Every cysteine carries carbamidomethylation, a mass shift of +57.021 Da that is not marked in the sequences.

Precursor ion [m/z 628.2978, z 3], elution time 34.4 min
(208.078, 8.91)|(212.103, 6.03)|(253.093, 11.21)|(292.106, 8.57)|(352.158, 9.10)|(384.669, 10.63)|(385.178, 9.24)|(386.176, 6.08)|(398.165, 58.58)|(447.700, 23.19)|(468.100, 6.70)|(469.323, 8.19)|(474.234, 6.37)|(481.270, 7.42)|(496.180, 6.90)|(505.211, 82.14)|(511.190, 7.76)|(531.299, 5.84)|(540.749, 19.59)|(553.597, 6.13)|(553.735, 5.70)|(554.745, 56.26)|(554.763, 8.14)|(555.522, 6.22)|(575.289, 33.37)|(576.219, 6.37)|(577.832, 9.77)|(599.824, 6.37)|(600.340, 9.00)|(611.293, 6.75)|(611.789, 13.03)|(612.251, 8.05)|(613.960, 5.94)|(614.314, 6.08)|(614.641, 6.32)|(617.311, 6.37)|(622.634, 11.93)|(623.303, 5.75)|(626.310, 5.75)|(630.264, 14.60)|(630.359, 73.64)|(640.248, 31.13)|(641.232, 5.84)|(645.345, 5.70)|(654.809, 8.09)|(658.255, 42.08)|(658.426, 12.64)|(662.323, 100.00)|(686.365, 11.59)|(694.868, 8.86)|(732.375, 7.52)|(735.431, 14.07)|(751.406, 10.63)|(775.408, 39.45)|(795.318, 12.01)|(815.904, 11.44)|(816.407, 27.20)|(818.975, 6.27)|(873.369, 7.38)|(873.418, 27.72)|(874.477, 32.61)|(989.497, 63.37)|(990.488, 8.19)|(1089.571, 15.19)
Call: HDGNSFHVDVLSTANNR
Certainty: 0.70
Alternatives: HDGNSFHVDVISTANNR (prob. 0.30)
Matched peaks for the first candidate:
253.093  b2
292.106  b3-H2O
386.176  y3-NH3
398.165  b7²⁺
447.700  b8²⁺
505.211  b9²⁺
511.190  b5
554.745  b10²⁺
575.289  y5
611.293  b11²⁺
622.634  parent-NH3³⁺
630.264  a6
640.248  b6-H2O
641.232  b6-NH3
654.809  b12²⁺
658.255  b6
662.323  y6
775.408  y7
795.318  b7
815.904  y15²⁺
873.418  y16²⁺
874.477  y8
989.497  y9

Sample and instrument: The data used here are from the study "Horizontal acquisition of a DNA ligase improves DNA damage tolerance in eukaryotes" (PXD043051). The sample was taken from Adineta vaga. The sample: material: whole animal soluble protein extract. Protein cleavage by trypsin. Which instrument? timsTOF Pro.